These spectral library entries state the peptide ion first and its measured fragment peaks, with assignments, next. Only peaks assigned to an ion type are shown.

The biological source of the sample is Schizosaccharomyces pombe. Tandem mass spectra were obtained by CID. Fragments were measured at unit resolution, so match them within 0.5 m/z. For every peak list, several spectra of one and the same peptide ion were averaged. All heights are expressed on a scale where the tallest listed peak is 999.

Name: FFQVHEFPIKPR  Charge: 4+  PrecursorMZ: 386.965
120.00	99	imm F
267.20	96	a2
272.20	60	y2
295.20	28	b2
369.10	110	y9-H2O^3
379.40	90	y6^2
400.40	32	y3
411.90	678	y10-H2O^3
443.80	37	y7^2
466.80	999	y11^3
512.50	92	y8^2
516.90	29	b8^2
562.00	151	y9^2
Match confidence: almost certain, 99%

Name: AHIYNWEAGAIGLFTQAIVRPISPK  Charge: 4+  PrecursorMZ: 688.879
554.90	122	y10^2
557.20	84	b10^2
605.40	323	y11^2
613.80	247	b11^2 or y18^3
642.50	102	b12^2
735.60	231	y13^2
764.20	999	y14^2
772.50	70	b14^2
820.60	197	y15^2
884.90	118	y17^2
919.90	125	y18^2
1113.30	110	b10
Match confidence: almost certain, 99%

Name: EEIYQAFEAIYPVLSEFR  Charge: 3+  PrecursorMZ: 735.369
322.20	127	y2
354.20	43	b3-H2O
424.40	222	y7^2
451.30	154	y3
505.90	337	y8^2 or b8^2
538.30	240	y4
539.40	57	y4 M+1
541.30	105	b9^2
588.80	87	b10-H2O^2 or y10-H2O^2
597.70	270	b10^2 or y10^2
651.30	104	y5
670.20	134	b11-H2O^2
679.50	372	b11^2
716.30	87	b6-H2O
719.00	61	b12-H2O^2
750.30	57	y6
771.40	67	y13^2
777.30	89	b13^2
833.80	209	b14^2
835.50	63	y14^2
847.40	999	y7
848.40	242	y7 M+1
877.50	141	b15^2
916.90	65	y15^2
1010.50	546	y8
1011.50	131	y8 M+1
1015.40	86	b17^2
1123.50	50	y9
1194.50	451	b10 or y10
1339.50	85	b11-H2O
1357.50	118	b11
Match confidence: almost certain, 99%